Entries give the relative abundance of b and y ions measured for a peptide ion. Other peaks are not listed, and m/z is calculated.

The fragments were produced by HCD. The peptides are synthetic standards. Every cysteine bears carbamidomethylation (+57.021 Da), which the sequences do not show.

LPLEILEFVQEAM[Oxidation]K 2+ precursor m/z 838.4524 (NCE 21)
147.1128 20 y(1)
211.1441 17 b(2)
294.1482 36 y(2)
324.2282 11 b(3)
365.1853 46 y(3)
453.2708 82 b(4)
494.2279 70 y(4)
566.3548 82 b(5)
622.2865 100 y(5)
679.4389 67 b(6)
721.3549 54 y(6)
781.9103 63 y(13)^2
808.4815 55 b(7)
868.4233 86 y(7)
955.5499 35 b(8)
997.4659 88 y(8)
1054.6183 47 b(9)
1110.5499 92 y(9)
1182.6769 42 b(10)
1223.6340 42 y(10)
1311.7195 22 b(11)
1352.6766 13 y(11)
1465.7607 8 y(12)

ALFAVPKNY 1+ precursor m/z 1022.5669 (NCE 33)
182.0812 1 y(1)
185.1284 7 b(2)
296.1241 11 y(2)
332.1969 54 b(3)
403.2340 47 b(4)
424.2191 12 y(3)
502.3024 4 b(5)
521.2719 100 y(4)
620.3402 7 y(5)
691.3774 2 y(6)
838.4457 1 y(7)
841.4930 3 b(8)

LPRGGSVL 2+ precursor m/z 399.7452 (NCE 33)
132.1019 78 y(1)
211.1441 1 b(2)
231.1703 5 y(2)
284.6637 2 b(6)^2
343.2032 1 y(7)^2
367.2452 5 b(3)
424.2667 1 b(4)
481.2881 5 b(5)
568.3202 100 b(6)
588.3464 6 y(6)
667.3886 61 b(7)
685.3992 46 y(7)

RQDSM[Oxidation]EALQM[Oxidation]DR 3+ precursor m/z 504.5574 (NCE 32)
175.1190 21 y(1)
244.1166 4 b(4)^2
283.1236 8 y(4)^2
285.1670 5 b(2)
290.1459 16 y(2)
317.6343 14 b(5)^2
339.6656 10 y(5)^2
382.1556 41 b(6)^2
400.1939 27 b(3)
417.6742 7 b(7)^2
437.1813 34 y(3)
474.2162 3 b(8)^2
487.2259 43 b(4)
565.2399 89 y(4)
634.2614 58 b(5)
678.3239 91 y(5)
749.3610 21 y(6)
763.3040 100 b(6)
834.3411 64 b(7)
878.4036 10 y(7)
947.4251 10 b(8)

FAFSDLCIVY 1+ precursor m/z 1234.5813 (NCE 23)
219.1128 1 b(2)
281.1496 1 y(2)
366.1812 1 b(3)
394.2336 1 y(3)
453.2133 1 b(4)
554.2643 11 y(4)
568.2402 9 b(5)
667.3484 3 y(5)
681.3243 25 b(6)
782.3753 1 y(6)
841.3549 49 b(7)
869.4073 3 y(7)
954.4390 96 b(8)
1016.4758 5 y(8)
1053.5073 100 b(9)

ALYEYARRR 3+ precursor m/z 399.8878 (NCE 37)
175.1190 100 y(1)
185.1284 12 b(2)
244.1642 1 y(3)^2
279.6828 2 y(4)^2
348.1918 2 b(3)
361.2144 24 y(5)^2
425.7357 25 y(6)^2
507.2674 55 y(7)^2
512.2722 1 b(8)^2
563.8094 8 y(8)^2
640.2977 1 b(5)
721.4216 1 y(5)

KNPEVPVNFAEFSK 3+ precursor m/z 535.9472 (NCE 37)
147.1128 9 y(1)
234.1448 23 y(2)
235.1239 1 b(4)^2
243.1452 10 b(2)
284.6581 1 b(5)^2
333.1845 3 b(6)^2
340.1979 2 b(3)
364.6843 1 y(6)^2
381.2133 32 y(3)
382.7187 1 b(7)^2
439.7402 1 b(8)^2
469.2405 23 b(4)
510.2558 17 y(4)
519.7664 2 y(9)^2
568.3090 100 b(5)
581.2930 27 y(5)
665.3617 2 b(6)
682.3483 1 y(12)^2
728.3614 13 y(6)
730.3644 1 b(13)^2
764.4301 5 b(7)
842.4043 21 y(7)
878.4730 3 b(8)
941.4727 3 y(8)
1025.5415 1 b(9)
1038.5255 2 y(9)
1137.5939 1 y(10)

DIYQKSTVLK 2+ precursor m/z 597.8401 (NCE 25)
147.1128 25 y(1)
229.1183 21 b(2)
260.1969 17 y(2)
359.2653 3 y(3)
392.1816 9 b(3)
402.2529 3 y(7)^2
460.3130 5 y(4)
468.2453 1 b(8)^2
483.7846 100 y(8)^2
520.2402 5 b(4)
524.7873 1 b(9)^2
540.3266 32 y(9)^2
547.3450 21 y(5)
648.3351 2 b(5)
675.4399 30 y(6)
735.3672 2 b(6)
803.4985 29 y(7)
836.4149 3 b(7)
935.4833 13 b(8)
966.5618 41 y(8)
1048.5674 10 b(9)

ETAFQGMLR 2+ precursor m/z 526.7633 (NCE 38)
175.1190 100 y(1)
288.2030 8 y(2)
476.2650 8 y(4)
604.3235 7 y(5)
751.3920 4 y(6)
822.4291 5 y(7)